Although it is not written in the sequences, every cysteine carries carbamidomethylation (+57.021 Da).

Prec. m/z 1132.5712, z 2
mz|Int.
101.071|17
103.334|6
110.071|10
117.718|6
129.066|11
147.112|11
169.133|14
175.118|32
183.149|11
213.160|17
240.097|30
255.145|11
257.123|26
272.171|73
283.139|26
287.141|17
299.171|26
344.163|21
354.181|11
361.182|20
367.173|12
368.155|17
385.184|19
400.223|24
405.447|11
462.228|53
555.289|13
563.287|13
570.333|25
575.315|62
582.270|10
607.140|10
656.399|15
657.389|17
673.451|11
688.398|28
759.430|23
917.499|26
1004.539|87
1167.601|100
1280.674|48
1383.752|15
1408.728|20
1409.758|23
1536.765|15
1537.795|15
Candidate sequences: {"(+42.01)-MLGQQQQQLYSSAALLTGER": "99%"}
Modified residues: acetylation on the N-terminus; Calculated monoisotopic mass: 2263.1267 Da; Bond coverage: 13 of 19; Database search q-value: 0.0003; Order not shown by the fragments: M1-L2, S12-A13, G18-E19
Peak identities: {"101.071": "imm. Q", "175.118": "y(1)", "257.123": "int QQ", "287.141": "b(2)", "299.171": "int LGQ", "344.163": "b(3)", "361.182": "y(3)", "385.184": "int QQQ", "462.228": "y(4)", "575.315": "y(5)", "582.270": "b(5)-H2O", "688.398": "y(6)", "759.430": "y(7)", "917.499": "y(9)", "1004.539": "y(10)", "1167.601": "y(11)", "1280.674": "y(12)", "1408.728": "y(13)"}

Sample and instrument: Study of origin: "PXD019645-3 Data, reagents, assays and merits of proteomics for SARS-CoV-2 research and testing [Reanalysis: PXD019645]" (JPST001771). Sample conditions: material: cells. The digesting enzyme was trypsin. What were the spectra measured on? Orbitrap Fusion Lumos.